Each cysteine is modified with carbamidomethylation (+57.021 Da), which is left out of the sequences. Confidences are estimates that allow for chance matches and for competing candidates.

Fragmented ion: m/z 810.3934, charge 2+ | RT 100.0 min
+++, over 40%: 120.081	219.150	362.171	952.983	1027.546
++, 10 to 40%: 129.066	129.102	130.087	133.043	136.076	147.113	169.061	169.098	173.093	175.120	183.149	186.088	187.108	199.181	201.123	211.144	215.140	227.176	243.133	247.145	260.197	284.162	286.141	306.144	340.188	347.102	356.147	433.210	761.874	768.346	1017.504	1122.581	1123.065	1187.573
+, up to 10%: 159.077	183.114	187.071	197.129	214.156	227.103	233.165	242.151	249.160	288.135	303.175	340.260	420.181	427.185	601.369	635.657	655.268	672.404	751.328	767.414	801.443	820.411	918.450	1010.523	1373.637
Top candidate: FVDACPEEANNLIK (almost certain, 99%)
Mods: only the fixed ones
Chemical formula: C70H110N18O24S
Calculated monoisotopic mass: 1618.7661 Da
Share of listed intensity explained: 46%
Bonds covered: 9 of 13
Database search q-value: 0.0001
Observed mass: 1618.772 Da
Order not shown by the fragments: F1-V2, P6-E7, N10-L12
Annotation:
m/z 120.081: imm. F
m/z 219.150: a2+
m/z 1027.546: y9+
m/z 362.171: b3+
m/z 247.145: b2+
m/z 147.113: y1+
m/z 129.102: y1-H2O+
m/z 133.043: imm. C(cam)
m/z 347.102: internal-DAC
m/z 130.087: y1-NH3+
m/z 260.197: y2+
m/z 433.210: b4+
m/z 1187.573: y10+
m/z 356.147: internal-PEE
m/z 286.141: internal-VDA
m/z 601.369: y5+
m/z 672.404: y6+
m/z 1373.637: y12+
m/z 427.185: internal-PEEA
m/z 1010.523: y9-NH3+
m/z 801.443: y7+
m/z 655.268: internal-PEEANN

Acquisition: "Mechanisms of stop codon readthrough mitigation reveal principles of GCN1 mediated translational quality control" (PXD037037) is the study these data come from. The study covers Caenorhabditis elegans and Homo sapiens. Digest: trypsin. Fragmentation: HCD; instrument: Q Exactive HF.